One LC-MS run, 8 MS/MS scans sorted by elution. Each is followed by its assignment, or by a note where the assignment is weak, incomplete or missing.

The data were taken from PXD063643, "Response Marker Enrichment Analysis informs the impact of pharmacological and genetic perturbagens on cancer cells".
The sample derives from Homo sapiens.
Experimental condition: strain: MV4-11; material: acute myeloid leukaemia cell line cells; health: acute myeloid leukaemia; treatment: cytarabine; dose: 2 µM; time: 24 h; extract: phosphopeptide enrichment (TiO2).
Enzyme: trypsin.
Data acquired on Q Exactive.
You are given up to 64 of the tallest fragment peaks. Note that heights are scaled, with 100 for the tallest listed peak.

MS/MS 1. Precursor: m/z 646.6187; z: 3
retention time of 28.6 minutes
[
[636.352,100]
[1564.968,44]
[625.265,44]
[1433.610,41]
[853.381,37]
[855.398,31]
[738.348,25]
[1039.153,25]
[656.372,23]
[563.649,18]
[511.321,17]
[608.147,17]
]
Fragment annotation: 625.265 (b6) | 656.372 (y6-H3PO4) | 738.348 (b7) | 855.398 (y7)
Candidate peptides:
* AAHTEDINAC(cam)TLTTS(ph)PR, low, 50%
* AAHTEDINAC(cam)TLT(ph)TSPR, very low, 20%
* AAHTEDINAC(cam)TLTT(ph)SPR, very low, 15%
Positional isomers that this scan does not fully resolve.
Organism: Homo sapiens

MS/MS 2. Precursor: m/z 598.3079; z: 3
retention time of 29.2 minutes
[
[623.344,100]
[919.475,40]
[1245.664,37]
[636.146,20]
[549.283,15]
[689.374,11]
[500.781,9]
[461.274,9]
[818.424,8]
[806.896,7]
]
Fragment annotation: 461.274 (y4) | 623.344 (y11++) | 689.374 (y6) | 818.424 (y7) | 919.475 (y8) | 1245.664 (y11)
Candidate peptides:
* AVT(ph)PVPTKTEEVSNLK, high, 90%
Modified residues: phosphorylation on T3 | Bonds covered: 5 of 15 | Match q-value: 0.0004 | Organism: Homo sapiens | Residues the ladder does not order: A1-V5, P6-K8, E11-V12, S13-K16

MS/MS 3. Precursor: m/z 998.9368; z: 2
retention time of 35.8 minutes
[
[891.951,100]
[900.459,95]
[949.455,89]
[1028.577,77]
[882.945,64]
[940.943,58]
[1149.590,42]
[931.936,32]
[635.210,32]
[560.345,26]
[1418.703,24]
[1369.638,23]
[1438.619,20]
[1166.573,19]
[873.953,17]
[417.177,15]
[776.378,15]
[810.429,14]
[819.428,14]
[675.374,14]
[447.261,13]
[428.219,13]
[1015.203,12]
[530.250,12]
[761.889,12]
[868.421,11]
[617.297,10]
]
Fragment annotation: 417.177 (b4-H3PO4) | 447.261 (y4) | 560.345 (y5) | 617.297 (b6-H3PO4) | 675.374 (y6) | 776.378 (y14-H3PO4++) | 868.421 (y16-H3PO4++) | 1028.577 (y9) | 1369.638 (y12)
Candidate peptides:
* YPSS(ph)ISSS(ph)PQKDLTQAK, moderate, 70%
* YPSSIS(ph)SS(ph)PQKDLTQAK, very low, 10%
* YPS(ph)SISSS(ph)PQKDLTQAK, very low, 5%
* YPSS(ph)ISS(ph)SPQKDLTQAK, very low, 5%
Positional isomers that this scan does not fully resolve.
Organism: Homo sapiens

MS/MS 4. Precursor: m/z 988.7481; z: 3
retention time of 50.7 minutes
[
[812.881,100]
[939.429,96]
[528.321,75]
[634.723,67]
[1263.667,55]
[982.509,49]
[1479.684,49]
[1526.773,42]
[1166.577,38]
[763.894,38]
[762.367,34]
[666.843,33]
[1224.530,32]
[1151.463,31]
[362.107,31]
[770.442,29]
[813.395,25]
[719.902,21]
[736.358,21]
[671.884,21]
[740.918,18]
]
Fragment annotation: 528.321 (y5) | 666.843 (y13-H3PO4++) | 763.894 (y15-H3PO4++) | 770.442 (y7) | 812.881 (y15++) | 982.509 (y9) | 1224.530 (y23-H3PO4++) | 1263.667 (y12) | 1526.773 (y15-H3PO4)
Candidate peptides:
* MAESPC(cam)S(ph)PSGQQPPS(ph)PPSPDELPANVK, low, 40%
* MAES(ph)PC(cam)SPSGQQPPS(ph)PPSPDELPANVK, very low, 35%
* MAESPC(cam)SPS(ph)GQQPPS(ph)PPSPDELPANVK, very low, 10%
Positional isomers that this scan does not fully resolve.
Organism: Homo sapiens

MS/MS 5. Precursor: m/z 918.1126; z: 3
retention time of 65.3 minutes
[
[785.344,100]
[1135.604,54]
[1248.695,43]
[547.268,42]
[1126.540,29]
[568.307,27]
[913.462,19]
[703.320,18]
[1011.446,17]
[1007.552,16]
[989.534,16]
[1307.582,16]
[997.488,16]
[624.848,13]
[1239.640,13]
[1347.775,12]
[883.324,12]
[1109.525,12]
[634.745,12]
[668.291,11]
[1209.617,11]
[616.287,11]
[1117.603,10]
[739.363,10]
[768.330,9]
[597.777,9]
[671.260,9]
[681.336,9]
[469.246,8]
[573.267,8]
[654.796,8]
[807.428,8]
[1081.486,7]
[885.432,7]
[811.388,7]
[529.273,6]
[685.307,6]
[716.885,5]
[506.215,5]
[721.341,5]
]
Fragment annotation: 506.215 (y9++) | 547.268 (y5) | 568.307 (b10++) | 616.287 (y6-H3PO4) | 624.848 (b11++) | 703.320 (y7-H3PO4) | 807.428 (b7) | 913.462 (y9-H3PO4) | 989.534 (b9-H2O) | 1007.552 (b9) | 1011.446 (y9) | 1117.603 (b10-H2O) | 1135.604 (b10) | 1248.695 (b11) | 1307.582 (y13-H3PO4) | 1347.775 (b12)
Candidate peptides:
* ELLVSQHTVQLVGGLS(ph)PLSS(ph)PSDTK, moderate, 80%
* ELLVSQHTVQLVGGLS(ph)PLS(ph)SPSDTK, very low, 5%
Positional isomers that this scan does not fully resolve.
Organism: Homo sapiens

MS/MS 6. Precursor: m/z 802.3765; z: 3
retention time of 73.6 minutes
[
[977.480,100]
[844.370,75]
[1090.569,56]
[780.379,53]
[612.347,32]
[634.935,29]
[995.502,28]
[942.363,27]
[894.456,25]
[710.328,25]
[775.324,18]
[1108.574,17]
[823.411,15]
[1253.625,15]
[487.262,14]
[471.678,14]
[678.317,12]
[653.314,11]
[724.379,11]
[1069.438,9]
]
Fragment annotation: 471.678 (y7++) | 653.314 (b6) | 678.317 (y5) | 710.328 (b7) | 823.411 (b8) | 844.370 (y7-H3PO4) | 894.456 (b9) | 942.363 (y7) | 977.480 (b10-H2O) | 995.502 (b10) | 1090.569 (b11-H2O) | 1108.574 (b11)
Candidate peptides:
* (pyro)-QGAIYHGLATLLNQPS(ph)PM(ox)MQR, low, 55%
* (pyro)-QGAIYHGLATLLNQPS(ph)PMM(ox)QR, very low, 35%
Positional isomers that this scan does not fully resolve.
Organism: Homo sapiens

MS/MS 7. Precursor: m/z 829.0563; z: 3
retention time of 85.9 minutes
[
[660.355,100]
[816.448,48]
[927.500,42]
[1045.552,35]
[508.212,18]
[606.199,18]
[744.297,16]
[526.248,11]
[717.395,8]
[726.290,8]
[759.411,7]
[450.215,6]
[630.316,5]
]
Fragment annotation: 450.215 (y4) | 606.199 (b5-H2O) | 660.355 (y6) | 744.297 (b7-H3PO4) | 759.411 (y7) | 816.448 (y8) | 1045.552 (y10)
Candidate peptides:
* (pyro)-QFS(ph)PTMSPTLSSITQGVPLDTSK, low, 55%
* (pyro)-QFSPTMS(ph)PTLSSITQGVPLDTSK, very low, 20%
* (pyro)-QFSPT(ph)MSPTLSSITQGVPLDTSK, very low, 5%
Positional isomers that this scan does not fully resolve.
Organism: Homo sapiens

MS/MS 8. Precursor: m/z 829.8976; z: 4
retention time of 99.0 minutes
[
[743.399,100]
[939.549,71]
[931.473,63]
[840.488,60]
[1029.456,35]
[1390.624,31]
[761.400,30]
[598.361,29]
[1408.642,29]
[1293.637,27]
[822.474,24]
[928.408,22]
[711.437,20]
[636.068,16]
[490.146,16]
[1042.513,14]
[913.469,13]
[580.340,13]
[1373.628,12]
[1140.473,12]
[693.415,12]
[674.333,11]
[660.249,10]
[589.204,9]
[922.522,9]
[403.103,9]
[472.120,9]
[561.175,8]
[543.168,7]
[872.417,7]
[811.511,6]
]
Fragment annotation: 598.361 (b6) | 711.437 (b7) | 743.399 (y7-H2O) | 761.400 (y7) | 822.474 (b8-H2O) | 840.488 (b8) | 922.522 (b9-NH3) | 928.408 (y8) | 931.473 (y9-H3PO4) | 939.549 (b9) | 1029.456 (y9) | 1293.637 (y12-H3PO4)
Candidate peptides:
* ATLQALLEVVASDDGDVLDSFQTS(ph)PSTESLK, very low, 35%
* ATLQALLEVVASDDGDVLDSFQTSPSTES(ph)LK, very low, 20%
* ATLQALLEVVASDDGDVLDSFQTSPS(ph)TESLK, very low, 15%
* ATLQALLEVVASDDGDVLDSFQTSPST(ph)ESLK, very low, 10%
Positional isomers that this scan does not fully resolve.
Organism: Homo sapiens